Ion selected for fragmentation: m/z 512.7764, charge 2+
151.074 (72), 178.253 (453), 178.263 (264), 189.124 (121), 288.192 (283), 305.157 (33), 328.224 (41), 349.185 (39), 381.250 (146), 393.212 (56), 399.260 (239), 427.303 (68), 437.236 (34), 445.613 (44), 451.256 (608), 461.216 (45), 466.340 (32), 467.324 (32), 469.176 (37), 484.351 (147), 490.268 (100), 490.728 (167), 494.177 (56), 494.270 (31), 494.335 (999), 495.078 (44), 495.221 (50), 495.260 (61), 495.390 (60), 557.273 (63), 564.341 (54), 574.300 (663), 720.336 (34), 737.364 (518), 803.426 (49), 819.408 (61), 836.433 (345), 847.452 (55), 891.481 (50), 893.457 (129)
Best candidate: FQANLYVGL
Match probability: 99%
Alternatives: none close
Mods: none
Precursor mass error: -0.7 ppm
Matched intensity: 47%
Bonds covered: 5 of 8
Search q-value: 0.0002
Protein match: Bax inhibitor 1 (TMBIM6, P55061)
Location: 170-178
Residues whose order the peaks leave open: F1-N4
Annotation: 189.124 (y2); 288.192 (y3); 451.256 (y4); 564.341 (y5); 461.216 (b4); 574.300 (b5); 737.364 (b6); 836.433 (b7); 893.457 (b8); 557.273 (b5-NH3); 720.336 (b6-NH3); 819.408 (b7-NH3); 490.268 (internal NLYV)

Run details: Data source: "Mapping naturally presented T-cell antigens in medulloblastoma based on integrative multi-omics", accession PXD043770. The biological material was derived from Homo sapiens. Sample details: material: brain tumor tissue; clinical group: medulloblastoma; extract: HLA class I immunoprecipitation (W6/32). Protease: none. Note that the data were acquired on Orbitrap Fusion Lumos with CID fragmentation.